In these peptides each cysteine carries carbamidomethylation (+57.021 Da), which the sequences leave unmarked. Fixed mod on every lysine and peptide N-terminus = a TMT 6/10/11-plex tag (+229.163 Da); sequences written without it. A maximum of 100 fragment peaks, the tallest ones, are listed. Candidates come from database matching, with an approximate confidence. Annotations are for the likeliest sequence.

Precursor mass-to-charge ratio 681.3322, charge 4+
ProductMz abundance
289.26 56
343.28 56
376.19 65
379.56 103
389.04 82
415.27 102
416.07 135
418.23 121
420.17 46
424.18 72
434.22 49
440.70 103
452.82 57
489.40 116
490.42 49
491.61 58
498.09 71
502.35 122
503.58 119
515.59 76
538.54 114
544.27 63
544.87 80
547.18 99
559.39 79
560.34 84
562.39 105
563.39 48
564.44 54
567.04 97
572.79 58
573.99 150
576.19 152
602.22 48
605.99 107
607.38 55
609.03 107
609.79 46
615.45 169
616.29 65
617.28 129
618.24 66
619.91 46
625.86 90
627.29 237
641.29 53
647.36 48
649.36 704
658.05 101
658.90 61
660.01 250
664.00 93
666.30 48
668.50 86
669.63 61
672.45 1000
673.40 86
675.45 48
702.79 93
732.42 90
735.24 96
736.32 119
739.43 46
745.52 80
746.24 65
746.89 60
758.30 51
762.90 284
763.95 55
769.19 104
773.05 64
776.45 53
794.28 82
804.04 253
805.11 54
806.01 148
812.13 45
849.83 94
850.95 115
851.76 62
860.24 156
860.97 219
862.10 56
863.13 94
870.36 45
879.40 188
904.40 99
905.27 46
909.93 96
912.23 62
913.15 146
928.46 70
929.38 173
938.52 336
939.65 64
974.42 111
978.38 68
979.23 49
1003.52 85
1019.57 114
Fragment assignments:
289.26  y2
418.23  y3 or b2
617.28  y5
618.24  y5 isotope
649.36  y11-H2O²⁺ or y18³⁺
675.45  b4
732.42  y6
776.45  b5
804.04  y14²⁺
879.40  y7
904.40  b7
905.27  b7 isotope
909.93  y16²⁺
938.52  y17²⁺
978.38  y8
979.23  y8 isotope
1003.52  b8
Possible peptides:
1) GMEQTAGVIDGPHSIVFDQAENR with a sodium ion in place of a proton (+21.982 Da) (unlocalised), probability 90%
Source protein: ornithine carbamoyltransferase (PAPYR_1385, A0ABQ8UXT3)

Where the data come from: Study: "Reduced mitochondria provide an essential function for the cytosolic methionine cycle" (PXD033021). The sample derives from Paratrimastix pyriformis. Recorded for this sample: material: cells; tmt channels: differential centrifugation subcellular fractions (LOPIT). Protein cleavage by trypsin. Data were collected with CID fragmentation on Orbitrap Fusion. The fragment scans are low resolution (about ±0.5 m/z).